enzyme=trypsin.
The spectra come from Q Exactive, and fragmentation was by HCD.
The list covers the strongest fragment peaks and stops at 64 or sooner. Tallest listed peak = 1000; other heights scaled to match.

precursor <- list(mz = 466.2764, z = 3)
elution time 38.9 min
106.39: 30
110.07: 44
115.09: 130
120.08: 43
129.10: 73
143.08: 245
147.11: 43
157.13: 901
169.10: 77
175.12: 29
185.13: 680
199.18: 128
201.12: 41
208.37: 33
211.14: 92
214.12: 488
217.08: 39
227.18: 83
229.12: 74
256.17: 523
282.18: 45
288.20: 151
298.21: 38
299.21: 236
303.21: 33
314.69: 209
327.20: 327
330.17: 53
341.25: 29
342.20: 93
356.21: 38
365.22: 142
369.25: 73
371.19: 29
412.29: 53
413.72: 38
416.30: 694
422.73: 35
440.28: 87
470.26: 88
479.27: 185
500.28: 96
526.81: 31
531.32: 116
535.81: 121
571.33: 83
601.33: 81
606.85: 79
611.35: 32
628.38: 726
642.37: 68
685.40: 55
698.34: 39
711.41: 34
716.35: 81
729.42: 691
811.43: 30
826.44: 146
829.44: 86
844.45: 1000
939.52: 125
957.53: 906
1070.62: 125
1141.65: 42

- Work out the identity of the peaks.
  147.11: y(1), 303.21: y(2), 416.30: y(3), 531.32: y(4), 628.38: y(5), 314.69: y(5)++, 729.42: y(6), 365.22: y(6)++, 844.45: y(7), 422.73: y(7)++, 957.53: y(8), 479.27: y(8)++, 1070.62: y(9), 535.81: y(9)++, 1141.65: y(10), 571.33: y(10)++, 606.85: y(11)++, 642.37: y(12)++, 185.13: b(2), 256.17: b(3), 327.20: b(4), 440.28: b(5), 129.10: y(1)-H2O, 611.35: y(5)-NH3, 711.41: y(6)-H2O, 356.21: y(6)-H2O++, 826.44: y(7)-H2O, 413.72: y(7)-H2O++, 939.52: y(8)-H2O, 470.26: y(8)-H2O++, 526.81: y(9)-H2O++, 157.13: a(2), 299.21: a(4), 412.29: a(5), 115.09: internal AA-CO, 143.08: internal AA, 199.18: internal IL-CO, 201.12: internal LN[Deamidated]-CO, 214.12: internal AAA, 217.08: internal N[Deamidated]T, 227.18: internal IL, 229.12: internal LN[Deamidated], 298.21: internal AIL, 330.17: internal LN[Deamidated]T, 342.20: internal ILN[Deamidated], 369.25: internal AAIL

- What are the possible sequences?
  IAAAILN[Deamidated]TPDLRK (very high, 99%)

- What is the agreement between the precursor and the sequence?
  A theoretical m/z of 466.2768 puts the error at -0.9 ppm.

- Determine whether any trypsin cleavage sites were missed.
  The enzyme failed to cut after R12, giving a count of 1.

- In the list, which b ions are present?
  b2, b3, b4 and b5.